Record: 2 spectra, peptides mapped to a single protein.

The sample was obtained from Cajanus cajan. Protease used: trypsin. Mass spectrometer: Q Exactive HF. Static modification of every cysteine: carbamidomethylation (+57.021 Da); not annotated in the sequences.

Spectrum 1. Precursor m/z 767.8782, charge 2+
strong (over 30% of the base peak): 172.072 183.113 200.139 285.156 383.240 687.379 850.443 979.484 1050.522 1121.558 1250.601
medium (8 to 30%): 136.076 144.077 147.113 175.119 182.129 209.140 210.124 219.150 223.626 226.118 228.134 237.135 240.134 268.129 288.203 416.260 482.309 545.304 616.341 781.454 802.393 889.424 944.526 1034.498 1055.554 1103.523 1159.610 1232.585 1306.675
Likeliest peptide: NGIEAAEYAAELQR - 99%
Peak labels:
- Imm-Y, 136.076
- a2, 144.077
- b2, 172.072
- y1, 175.119
- b3-NH3, 268.129
- b3, 285.156
- y3, 416.260
- y4, 545.304
- y5, 616.341
- y6, 687.379
- y7, 850.443
- y8, 979.484
- y9, 1050.522
- y10, 1121.558
- b12, 1232.585
- y11, 1250.601

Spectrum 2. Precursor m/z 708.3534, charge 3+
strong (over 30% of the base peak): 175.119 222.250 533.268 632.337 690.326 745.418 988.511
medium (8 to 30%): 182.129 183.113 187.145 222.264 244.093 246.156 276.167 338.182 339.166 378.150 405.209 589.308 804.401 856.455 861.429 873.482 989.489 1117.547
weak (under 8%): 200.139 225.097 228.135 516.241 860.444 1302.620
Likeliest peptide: QVQLHSQGQEDQIVQETR - 99%
Peak labels:
- y1, 175.119
- a2, 200.139
- internal HS, 225.097
- b2, 228.135
- internal DQ, 244.093
- y2, 276.167
- b3-H2O, 338.182
- b3-NH3, 339.166
- y3, 405.209
- y4-NH3, 516.241
- y4, 533.268
- b5-NH3, 589.308
- y5, 632.337
- y6, 745.418
- b7-NH3, 804.401
- y7-NH3, 856.455
- b8-H2O, 860.444
- b8-NH3, 861.429
- y7, 873.482
- y8, 988.511
- b9-NH3, 989.489
- y9, 1117.547
- y11, 1302.620

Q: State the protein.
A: Aspartyl/glutamyl-tRNA(Asn/Gln) amidotransferase subunit B (KK1_016005, A0A151T3D2).

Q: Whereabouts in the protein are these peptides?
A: NGIEAAEYAAELQR (39-52), QVQLHSQGQEDQIVQETR (111-128).

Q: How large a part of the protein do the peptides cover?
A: That is 32 of 361 residues, so 9%.